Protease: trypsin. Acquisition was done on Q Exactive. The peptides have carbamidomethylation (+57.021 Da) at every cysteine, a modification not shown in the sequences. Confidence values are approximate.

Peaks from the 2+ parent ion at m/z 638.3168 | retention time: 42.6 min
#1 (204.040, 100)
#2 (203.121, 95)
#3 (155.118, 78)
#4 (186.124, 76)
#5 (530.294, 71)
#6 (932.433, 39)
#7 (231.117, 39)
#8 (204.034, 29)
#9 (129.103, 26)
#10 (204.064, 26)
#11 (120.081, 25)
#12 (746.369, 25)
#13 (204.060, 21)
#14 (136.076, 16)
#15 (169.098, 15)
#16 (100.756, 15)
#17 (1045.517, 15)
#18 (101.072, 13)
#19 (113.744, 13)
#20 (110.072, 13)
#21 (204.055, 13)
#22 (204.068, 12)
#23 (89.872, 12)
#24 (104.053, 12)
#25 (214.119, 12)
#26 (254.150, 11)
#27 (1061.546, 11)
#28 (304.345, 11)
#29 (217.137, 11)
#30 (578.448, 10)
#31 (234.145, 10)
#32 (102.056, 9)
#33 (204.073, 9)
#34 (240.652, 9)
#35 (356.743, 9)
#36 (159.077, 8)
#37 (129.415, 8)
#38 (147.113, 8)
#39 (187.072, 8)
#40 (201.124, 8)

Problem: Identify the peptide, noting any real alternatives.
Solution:
- VMLGETDPAQSK (0.99)

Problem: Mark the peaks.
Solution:
mz,ion
147.113,y1
234.145,y2
530.294,y5
746.369,y7
932.433,y9
1045.517,y10
231.117,b2
129.103,y1-H2O
203.121,a2
101.072,Q immonium
102.056,E immonium
104.053,M immonium